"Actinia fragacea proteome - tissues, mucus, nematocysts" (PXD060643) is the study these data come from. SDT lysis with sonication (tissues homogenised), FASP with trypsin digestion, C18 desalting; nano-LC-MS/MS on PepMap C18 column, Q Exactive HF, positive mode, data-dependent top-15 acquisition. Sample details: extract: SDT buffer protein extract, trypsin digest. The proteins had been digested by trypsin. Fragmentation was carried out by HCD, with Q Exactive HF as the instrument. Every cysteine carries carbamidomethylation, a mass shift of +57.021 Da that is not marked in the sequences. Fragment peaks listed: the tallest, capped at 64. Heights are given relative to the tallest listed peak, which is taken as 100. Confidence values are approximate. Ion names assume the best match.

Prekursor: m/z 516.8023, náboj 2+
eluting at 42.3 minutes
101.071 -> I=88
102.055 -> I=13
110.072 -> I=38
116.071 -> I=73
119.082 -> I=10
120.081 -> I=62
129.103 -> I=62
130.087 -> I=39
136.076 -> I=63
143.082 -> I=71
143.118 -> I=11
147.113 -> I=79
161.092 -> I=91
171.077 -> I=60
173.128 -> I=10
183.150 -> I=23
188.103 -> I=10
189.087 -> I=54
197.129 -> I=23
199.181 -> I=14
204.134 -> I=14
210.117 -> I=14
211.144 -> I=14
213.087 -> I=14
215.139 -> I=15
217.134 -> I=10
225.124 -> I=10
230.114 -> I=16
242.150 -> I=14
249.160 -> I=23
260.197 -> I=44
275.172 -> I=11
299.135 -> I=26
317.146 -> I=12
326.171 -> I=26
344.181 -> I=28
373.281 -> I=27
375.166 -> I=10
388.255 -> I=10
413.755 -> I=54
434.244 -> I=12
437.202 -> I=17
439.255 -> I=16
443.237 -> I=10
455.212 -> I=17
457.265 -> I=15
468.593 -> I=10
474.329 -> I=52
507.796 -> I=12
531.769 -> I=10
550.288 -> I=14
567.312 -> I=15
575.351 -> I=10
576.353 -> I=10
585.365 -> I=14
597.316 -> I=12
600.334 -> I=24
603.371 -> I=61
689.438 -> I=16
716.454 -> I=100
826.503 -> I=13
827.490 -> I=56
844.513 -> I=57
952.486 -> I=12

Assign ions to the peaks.
y1 (147.113), y2 (260.197), y3 (373.281), y4 (474.329), y5 (603.371), y6 (716.454), y7 (844.513), b2 (189.087), b3 (317.146), y1-H2O (129.103), y1-NH3 (130.087), y5-H2O (585.365), y7-H2O (826.503), y7-NH3 (827.490), y7-H2O 2+ (413.755), b2-H2O (171.077), b3-H2O (299.135), a2 (161.092), prec-H2O 2+ (507.796), internal TL-H2O (197.129), internal TL (215.139), internal TQ (230.114), internal QL (242.150), internal LET-H2O (326.171), internal LET (344.181), internal LETL (457.265), Q immonium (101.071), E immonium (102.055)

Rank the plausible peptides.
1) STQLETLLK [99%]